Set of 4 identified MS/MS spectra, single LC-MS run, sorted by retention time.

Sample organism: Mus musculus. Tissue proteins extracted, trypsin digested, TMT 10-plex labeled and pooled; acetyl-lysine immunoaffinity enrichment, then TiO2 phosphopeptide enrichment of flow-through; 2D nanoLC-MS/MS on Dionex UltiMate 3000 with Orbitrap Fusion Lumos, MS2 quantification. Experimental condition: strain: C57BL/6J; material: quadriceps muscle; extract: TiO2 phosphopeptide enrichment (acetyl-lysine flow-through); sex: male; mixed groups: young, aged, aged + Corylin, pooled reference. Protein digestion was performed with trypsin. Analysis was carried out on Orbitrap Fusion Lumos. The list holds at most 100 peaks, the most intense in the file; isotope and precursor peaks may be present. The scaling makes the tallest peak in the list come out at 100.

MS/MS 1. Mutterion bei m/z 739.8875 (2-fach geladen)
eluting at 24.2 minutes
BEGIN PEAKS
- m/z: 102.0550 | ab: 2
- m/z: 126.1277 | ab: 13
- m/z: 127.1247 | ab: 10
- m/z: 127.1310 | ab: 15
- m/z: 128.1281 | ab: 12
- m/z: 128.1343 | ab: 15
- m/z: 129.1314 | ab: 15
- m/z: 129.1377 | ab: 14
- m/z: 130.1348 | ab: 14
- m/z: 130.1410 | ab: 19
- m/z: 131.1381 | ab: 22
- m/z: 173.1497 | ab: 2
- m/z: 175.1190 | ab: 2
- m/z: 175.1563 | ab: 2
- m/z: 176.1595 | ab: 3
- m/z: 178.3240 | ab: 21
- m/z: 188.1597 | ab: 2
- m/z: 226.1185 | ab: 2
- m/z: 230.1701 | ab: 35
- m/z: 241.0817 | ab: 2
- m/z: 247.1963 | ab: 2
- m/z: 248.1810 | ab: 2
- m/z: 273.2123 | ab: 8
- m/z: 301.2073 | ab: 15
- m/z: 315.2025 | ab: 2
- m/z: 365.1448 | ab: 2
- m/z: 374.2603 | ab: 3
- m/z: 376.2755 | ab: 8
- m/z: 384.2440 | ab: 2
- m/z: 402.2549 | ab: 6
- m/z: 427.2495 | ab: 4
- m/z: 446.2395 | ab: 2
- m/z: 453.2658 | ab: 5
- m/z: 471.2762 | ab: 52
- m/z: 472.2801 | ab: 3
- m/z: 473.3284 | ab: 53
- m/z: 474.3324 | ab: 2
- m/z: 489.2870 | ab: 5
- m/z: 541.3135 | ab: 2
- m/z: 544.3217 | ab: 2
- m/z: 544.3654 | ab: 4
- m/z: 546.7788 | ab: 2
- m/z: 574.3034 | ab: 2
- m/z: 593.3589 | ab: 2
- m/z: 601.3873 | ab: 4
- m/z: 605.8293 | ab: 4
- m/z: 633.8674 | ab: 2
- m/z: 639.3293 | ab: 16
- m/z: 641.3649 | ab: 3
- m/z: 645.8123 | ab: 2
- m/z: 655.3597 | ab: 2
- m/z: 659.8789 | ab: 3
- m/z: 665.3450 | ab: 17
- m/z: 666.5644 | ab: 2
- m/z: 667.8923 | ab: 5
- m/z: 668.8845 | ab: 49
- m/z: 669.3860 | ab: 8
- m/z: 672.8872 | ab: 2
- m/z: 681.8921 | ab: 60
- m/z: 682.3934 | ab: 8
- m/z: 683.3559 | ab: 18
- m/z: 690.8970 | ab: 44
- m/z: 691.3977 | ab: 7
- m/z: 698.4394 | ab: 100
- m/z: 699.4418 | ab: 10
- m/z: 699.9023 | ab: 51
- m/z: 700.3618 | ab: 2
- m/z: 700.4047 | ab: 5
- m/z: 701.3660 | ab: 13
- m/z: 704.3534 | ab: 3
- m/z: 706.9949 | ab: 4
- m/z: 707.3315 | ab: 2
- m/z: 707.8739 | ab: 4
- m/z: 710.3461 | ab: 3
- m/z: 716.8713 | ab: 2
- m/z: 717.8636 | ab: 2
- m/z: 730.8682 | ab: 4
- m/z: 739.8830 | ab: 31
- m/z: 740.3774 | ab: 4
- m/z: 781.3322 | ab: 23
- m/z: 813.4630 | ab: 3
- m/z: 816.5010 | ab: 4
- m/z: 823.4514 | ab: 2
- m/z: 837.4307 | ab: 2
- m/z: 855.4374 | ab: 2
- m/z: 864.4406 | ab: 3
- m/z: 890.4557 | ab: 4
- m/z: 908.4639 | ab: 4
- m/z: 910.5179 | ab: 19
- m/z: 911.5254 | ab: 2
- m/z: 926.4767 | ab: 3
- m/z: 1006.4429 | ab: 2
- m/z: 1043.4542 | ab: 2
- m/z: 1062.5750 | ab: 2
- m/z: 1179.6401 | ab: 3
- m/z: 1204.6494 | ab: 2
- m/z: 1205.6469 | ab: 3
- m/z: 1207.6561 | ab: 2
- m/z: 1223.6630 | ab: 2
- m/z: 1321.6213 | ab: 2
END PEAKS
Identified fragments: y_1 at 376.2755 | y_2 at 473.3284 | y_3 at 544.3654 | y_4 at 601.3873 | y_5 at 698.4394 | y_6 at 813.4630 | y_7 at 910.5179 | b_1 at 301.2073 | b_2 at 402.2549 | b_5 at 781.3322 | b_8 at 1006.4429 | b_2-H2O at 384.2440 | b_3-H3PO4 at 471.2762 | b_5-H3PO4 at 683.3559 | b_7-H3PO4 at 837.4307 | b_8-H3PO4 at 908.4639 | a_1 at 273.2123 | a_2 at 374.2603 | prec-H3PO4²⁺ at 690.8970 | prec²⁺ at 739.8830 | int. PGA at 226.1185 | tag ion at 230.1701 | reporter at 126.1277 | reporter at 127.1247 | reporter at 127.1310 | reporter at 128.1281 | reporter at 128.1343 | reporter at 129.1314 | reporter at 129.1377 | reporter at 130.1348 | reporter at 130.1410 | reporter at 131.1381 | b_3-H3PO4 iso1 at 472.2801 | y_2 iso1 at 474.3324 | prec-H3PO4²⁺ iso1 at 691.3977 | y_5 iso1 at 699.4418 | y_7 iso1 at 911.5254
Peptide call: [+229.1629]-ATS[+79.9663]PDPGAPK[+229.1629] (confidence 99%)
Modified residues: a TMT 6/10/11-plex tag on the N-terminus, phosphorylation on S3 and a TMT 6/10/11-plex tag on K10; Intensity explained: 61%; Source protein: Forkhead box protein S1 (Foxs1, Q61574); Stretches of unproven order: none

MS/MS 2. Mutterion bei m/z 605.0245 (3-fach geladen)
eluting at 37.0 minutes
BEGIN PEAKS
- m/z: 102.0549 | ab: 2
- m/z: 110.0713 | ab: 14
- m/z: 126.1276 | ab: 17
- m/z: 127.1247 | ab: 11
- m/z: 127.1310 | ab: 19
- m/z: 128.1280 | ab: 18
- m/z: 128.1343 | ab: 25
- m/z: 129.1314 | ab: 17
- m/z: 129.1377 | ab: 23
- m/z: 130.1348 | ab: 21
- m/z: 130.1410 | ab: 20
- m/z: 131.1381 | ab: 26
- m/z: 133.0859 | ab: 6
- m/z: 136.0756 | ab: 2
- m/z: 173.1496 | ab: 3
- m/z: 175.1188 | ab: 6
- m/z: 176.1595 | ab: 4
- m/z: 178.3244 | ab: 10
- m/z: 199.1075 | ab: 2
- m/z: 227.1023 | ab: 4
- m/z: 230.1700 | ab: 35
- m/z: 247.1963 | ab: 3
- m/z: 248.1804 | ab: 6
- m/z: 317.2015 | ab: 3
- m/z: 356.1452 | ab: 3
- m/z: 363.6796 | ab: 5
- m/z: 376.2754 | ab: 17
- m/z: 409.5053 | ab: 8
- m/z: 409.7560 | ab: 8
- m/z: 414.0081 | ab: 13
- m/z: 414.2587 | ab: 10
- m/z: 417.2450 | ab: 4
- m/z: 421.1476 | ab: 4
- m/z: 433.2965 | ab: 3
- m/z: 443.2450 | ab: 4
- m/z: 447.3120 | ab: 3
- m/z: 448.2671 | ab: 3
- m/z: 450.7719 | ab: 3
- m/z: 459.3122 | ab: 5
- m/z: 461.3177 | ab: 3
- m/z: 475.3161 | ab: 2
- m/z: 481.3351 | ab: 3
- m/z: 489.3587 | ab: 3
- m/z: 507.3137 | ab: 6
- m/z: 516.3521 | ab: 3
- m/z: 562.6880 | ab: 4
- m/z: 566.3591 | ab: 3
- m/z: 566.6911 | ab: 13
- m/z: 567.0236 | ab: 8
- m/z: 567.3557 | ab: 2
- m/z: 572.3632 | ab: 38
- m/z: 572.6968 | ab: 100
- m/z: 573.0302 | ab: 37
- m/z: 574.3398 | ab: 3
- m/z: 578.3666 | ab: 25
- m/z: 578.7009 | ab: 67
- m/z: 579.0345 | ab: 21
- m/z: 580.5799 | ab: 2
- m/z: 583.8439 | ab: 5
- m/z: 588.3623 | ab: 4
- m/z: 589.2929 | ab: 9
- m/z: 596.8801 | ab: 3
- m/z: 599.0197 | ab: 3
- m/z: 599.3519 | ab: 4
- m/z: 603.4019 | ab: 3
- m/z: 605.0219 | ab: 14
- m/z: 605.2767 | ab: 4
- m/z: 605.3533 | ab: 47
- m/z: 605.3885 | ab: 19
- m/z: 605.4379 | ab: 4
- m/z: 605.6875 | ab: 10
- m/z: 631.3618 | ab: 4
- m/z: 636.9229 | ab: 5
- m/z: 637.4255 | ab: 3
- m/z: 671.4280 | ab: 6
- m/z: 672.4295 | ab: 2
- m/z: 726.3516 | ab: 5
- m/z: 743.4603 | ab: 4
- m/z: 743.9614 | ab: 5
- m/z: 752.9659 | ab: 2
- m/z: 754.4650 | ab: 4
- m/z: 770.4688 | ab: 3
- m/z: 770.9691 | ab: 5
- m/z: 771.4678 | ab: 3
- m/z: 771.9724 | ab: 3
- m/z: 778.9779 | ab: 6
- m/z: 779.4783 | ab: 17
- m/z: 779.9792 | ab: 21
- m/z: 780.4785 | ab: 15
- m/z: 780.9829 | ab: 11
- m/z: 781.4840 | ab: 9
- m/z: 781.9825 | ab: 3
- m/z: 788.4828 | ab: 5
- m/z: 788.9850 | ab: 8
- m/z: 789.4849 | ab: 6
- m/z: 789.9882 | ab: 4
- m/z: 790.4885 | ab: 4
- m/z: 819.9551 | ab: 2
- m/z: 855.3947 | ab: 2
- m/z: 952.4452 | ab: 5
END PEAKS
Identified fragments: y_1 at 376.2754 | y_2 at 489.3587 | y_3 at 603.4019 | y_5²⁺ at 516.3521 | y_7²⁺ at 636.9229 | b_1 at 317.2015 | y_8-H3PO4²⁺ at 671.4280 | b_3-H3PO4 at 443.2450 | prec-H3PO4³⁺ at 572.3632 | prec-H2O³⁺ at 599.0197 | prec-NH3³⁺ at 599.3519 | prec³⁺ at 605.0219 | tag ion at 230.1700 | reporter at 126.1276 | reporter at 127.1247 | reporter at 127.1310 | reporter at 128.1280 | reporter at 128.1343 | reporter at 129.1314 | reporter at 129.1377 | reporter at 130.1348 | reporter at 130.1410 | reporter at 131.1381 | y_7²⁺ iso1 at 637.4255
Peptide call: [+229.1629]-SGS[+79.9663]IQAK[+229.1629]NLK[+229.1629] (confidence 90%)
Modified residues: a TMT 6/10/11-plex tag on the N-terminus, phosphorylation on S3, a TMT 6/10/11-plex tag on K7 and a TMT 6/10/11-plex tag on K10; Intensity explained: 33%; Source protein: Nexilin (Nexn, Q7TPW1); Stretches of unproven order: G2-S3, I4-Q5, A6-K7

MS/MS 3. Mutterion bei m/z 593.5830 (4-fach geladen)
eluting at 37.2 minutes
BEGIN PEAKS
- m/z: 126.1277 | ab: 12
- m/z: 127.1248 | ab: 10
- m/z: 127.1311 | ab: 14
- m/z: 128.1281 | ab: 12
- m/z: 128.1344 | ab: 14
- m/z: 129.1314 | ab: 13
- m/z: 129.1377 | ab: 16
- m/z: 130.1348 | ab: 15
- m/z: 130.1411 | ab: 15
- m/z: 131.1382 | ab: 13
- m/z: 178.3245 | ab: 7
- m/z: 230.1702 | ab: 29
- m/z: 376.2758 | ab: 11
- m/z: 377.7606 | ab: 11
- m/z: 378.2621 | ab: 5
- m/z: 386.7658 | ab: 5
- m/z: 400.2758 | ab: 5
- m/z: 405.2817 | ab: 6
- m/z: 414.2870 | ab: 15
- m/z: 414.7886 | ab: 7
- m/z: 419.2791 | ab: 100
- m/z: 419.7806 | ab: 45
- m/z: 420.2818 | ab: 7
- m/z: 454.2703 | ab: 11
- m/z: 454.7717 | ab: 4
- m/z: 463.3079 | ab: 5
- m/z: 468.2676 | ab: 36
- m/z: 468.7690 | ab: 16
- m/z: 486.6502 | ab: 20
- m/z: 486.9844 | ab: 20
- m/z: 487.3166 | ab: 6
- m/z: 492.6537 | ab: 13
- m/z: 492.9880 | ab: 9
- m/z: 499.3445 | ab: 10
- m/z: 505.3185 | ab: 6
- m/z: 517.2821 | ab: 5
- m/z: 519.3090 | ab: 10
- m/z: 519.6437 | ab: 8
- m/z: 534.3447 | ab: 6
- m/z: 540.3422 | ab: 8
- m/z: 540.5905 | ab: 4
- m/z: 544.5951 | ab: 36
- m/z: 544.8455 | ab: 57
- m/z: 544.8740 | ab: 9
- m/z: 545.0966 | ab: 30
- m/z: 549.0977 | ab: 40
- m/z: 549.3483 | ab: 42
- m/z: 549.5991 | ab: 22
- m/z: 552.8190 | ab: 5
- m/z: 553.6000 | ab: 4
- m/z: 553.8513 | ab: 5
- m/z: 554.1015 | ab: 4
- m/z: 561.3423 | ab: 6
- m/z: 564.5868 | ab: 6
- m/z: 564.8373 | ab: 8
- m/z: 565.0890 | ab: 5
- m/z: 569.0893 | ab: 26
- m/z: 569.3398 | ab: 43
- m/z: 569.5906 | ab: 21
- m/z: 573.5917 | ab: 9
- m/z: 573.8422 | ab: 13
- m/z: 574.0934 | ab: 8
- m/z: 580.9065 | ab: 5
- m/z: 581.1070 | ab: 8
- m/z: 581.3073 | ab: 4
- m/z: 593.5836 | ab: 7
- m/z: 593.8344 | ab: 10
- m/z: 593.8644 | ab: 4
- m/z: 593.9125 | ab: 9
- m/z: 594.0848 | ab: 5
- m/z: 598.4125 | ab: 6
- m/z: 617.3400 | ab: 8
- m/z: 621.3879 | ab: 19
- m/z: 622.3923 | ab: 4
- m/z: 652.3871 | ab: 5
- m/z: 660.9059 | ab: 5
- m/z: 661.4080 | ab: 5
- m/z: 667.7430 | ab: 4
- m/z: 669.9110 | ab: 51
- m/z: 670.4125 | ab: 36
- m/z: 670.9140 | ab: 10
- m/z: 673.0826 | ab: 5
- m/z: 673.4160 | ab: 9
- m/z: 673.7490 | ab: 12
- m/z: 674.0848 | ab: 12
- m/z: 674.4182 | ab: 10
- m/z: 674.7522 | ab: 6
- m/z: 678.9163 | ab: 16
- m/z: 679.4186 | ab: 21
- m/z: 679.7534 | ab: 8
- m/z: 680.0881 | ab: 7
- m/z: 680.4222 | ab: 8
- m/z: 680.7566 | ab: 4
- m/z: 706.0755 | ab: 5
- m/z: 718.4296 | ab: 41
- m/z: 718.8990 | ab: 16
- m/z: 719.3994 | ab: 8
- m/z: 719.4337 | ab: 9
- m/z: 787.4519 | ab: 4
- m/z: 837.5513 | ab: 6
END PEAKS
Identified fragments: y_1 at 376.2758 | y_2 at 463.3079 | y_3 at 534.3447 | y_5 at 718.4296 | y_9²⁺ at 718.8990 | b_2 at 400.2758 | b_3 at 499.3445 | b_4 at 598.4125 | b_5²⁺ at 377.7606 | b_6²⁺ at 468.2676 | y_6-H3PO4 at 787.4519 | y_9-H3PO4²⁺ at 669.9110 | b_6-H3PO4 at 837.5513 | b_6-H3PO4²⁺ at 419.2791 | prec-H3PO4⁴⁺ at 569.0893 | prec⁴⁺ at 593.5836 | tag ion at 230.1702 | reporter at 126.1277 | reporter at 127.1248 | reporter at 127.1311 | reporter at 128.1281 | reporter at 128.1344 | reporter at 129.1314 | reporter at 129.1377 | reporter at 130.1348 | reporter at 130.1411 | reporter at 131.1382 | b_5²⁺ iso1 at 378.2621 | b_6-H3PO4²⁺ iso1 at 419.7806 | b_6-H3PO4²⁺ iso2 at 420.2818 | b_6²⁺ iso1 at 468.7690 | prec-H3PO4⁴⁺ iso1 at 569.3398 | prec-H3PO4⁴⁺ iso2 at 569.5906 | prec⁴⁺ iso1 at 593.8344 | prec⁴⁺ iso2 at 594.0848 | y_9-H3PO4²⁺ iso1 at 670.4125 | y_9-H3PO4²⁺ iso2 at 670.9140 | y_9²⁺ iso1 at 719.3994 | y_5 iso1 at 719.4337
Peptide call: [+229.1629]-VAVVRT[+79.9663]PPK[+229.1629]S[+79.9663]PSASK[+229.1629] (confidence 99%)
Modified residues: a TMT 6/10/11-plex tag on the N-terminus, phosphorylation on T6, a TMT 6/10/11-plex tag on K9, phosphorylation on S10 and a TMT 6/10/11-plex tag on K15; Intensity explained: 52%; Source protein: Microtubule-associated protein tau (Mapt, P10637); Stretches of unproven order: V1-A2, P7-S10, P11-S12

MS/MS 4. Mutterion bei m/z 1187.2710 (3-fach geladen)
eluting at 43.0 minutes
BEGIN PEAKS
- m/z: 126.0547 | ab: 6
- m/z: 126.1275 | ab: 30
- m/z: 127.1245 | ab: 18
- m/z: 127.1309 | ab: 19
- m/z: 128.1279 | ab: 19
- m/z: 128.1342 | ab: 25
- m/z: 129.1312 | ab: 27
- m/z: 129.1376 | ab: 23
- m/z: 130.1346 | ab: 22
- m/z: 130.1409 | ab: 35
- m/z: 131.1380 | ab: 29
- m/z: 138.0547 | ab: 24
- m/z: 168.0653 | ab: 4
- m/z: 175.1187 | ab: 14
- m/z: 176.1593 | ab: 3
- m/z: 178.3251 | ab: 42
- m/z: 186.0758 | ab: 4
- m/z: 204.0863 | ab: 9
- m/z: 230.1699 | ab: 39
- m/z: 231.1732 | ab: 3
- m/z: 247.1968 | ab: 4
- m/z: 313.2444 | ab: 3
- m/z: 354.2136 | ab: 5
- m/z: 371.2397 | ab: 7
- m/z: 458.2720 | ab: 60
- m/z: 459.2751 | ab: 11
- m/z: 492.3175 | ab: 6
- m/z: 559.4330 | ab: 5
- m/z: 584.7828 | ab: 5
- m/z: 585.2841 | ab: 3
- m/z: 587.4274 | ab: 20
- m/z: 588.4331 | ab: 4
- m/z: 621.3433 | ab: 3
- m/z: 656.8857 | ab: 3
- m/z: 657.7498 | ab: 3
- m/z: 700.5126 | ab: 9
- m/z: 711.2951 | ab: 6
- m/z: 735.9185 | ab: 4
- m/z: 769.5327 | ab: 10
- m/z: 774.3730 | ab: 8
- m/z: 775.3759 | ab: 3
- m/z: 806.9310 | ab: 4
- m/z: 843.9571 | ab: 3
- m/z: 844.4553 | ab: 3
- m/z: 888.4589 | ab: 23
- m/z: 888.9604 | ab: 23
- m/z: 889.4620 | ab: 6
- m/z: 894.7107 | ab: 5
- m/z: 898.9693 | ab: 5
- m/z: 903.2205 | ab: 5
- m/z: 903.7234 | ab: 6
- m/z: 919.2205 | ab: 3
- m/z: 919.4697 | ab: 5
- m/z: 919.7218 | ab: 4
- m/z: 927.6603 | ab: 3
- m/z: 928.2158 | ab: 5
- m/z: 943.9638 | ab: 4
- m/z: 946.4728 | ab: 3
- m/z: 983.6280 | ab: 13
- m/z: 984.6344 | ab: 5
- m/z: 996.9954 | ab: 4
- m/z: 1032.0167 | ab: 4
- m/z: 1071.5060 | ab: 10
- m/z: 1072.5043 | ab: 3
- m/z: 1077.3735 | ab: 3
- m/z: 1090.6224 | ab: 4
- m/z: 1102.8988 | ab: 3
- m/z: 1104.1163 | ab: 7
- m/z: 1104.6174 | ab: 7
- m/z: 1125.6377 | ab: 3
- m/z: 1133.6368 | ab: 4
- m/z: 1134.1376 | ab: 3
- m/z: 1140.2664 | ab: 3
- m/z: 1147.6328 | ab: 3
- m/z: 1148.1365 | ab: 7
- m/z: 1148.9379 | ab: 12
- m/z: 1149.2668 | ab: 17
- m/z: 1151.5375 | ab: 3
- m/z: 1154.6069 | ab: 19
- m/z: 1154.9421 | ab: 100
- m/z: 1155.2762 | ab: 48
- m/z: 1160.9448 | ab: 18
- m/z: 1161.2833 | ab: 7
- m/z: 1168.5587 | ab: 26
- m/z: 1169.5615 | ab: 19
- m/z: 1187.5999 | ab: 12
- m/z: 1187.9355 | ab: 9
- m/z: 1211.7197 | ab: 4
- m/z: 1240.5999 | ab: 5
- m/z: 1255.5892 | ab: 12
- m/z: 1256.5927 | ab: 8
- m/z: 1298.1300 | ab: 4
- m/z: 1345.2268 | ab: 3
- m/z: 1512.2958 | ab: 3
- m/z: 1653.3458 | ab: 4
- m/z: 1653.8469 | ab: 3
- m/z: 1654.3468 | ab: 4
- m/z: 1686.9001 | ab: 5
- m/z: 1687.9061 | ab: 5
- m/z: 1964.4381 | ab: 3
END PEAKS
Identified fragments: y_1 at 175.1187 | y_3 at 371.2397 | y_4 at 458.2720 | y_7 at 774.3730 | y_10 at 1071.5060 | y_11 at 1168.5587 | y_11²⁺ at 584.7828 | y_12 at 1255.5892 | y_13²⁺ at 806.9310 | y_14²⁺ at 888.4589 | y_17²⁺ at 1032.0167 | b_1 at 587.4274 | b_2 at 700.5126 | y_3-NH3 at 354.2136 | y_11-NH3 at 1151.5375 | b_3-H3PO4 at 769.5327 | b_5-H3PO4 at 983.6280 | b_5-H3PO4²⁺ at 492.3175 | b_7-H3PO4 at 1211.7197 | b_8-H3PO4²⁺ at 656.8857 | b_10-H3PO4²⁺ at 735.9185 | b_12-H3PO4 at 1686.9001 | b_12-H3PO4²⁺ at 843.9571 | b_14-H3PO4²⁺ at 1104.1163 | b_15-H3PO4²⁺ at 1147.6328 | a_1 at 559.4330 | prec-H3PO4³⁺ at 1154.6069 | tag ion at 230.1699 | reporter at 126.1275 | reporter at 127.1245 | reporter at 127.1309 | reporter at 128.1279 | reporter at 128.1342 | reporter at 129.1312 | reporter at 129.1376 | reporter at 130.1346 | reporter at 130.1409 | reporter at 131.1380 | tag ion iso1 at 231.1732 | y_4 iso1 at 459.2751 | y_11²⁺ iso1 at 585.2841 | b_1 iso1 at 588.4331 | y_7 iso1 at 775.3759 | b_12-H3PO4²⁺ iso1 at 844.4553 | y_14²⁺ iso1 at 888.9604 | y_14²⁺ iso2 at 889.4620 | b_5-H3PO4 iso1 at 984.6344 | y_10 iso1 at 1072.5043 | b_14-H3PO4²⁺ iso1 at 1104.6174 | b_15-H3PO4²⁺ iso1 at 1148.1365 | y_11 iso1 at 1169.5615 | y_12 iso1 at 1256.5927 | b_12-H3PO4 iso1 at 1687.9061
Peptide call: [+229.1629]-K[+229.1629]LS[+79.9663]VDNNTSATDYK[+229.1629]SPPAENSDSPVR (confidence 99%)
Modified residues: a TMT 6/10/11-plex tag on the N-terminus, a TMT 6/10/11-plex tag on K1, phosphorylation on S3 and a TMT 6/10/11-plex tag on K14; Intensity explained: 61%; Source protein: Supervillin (Svil, Q8K4L3); Stretches of unproven order: S3-S9, A10-D12, P17-E19, N20-D22, P24-V25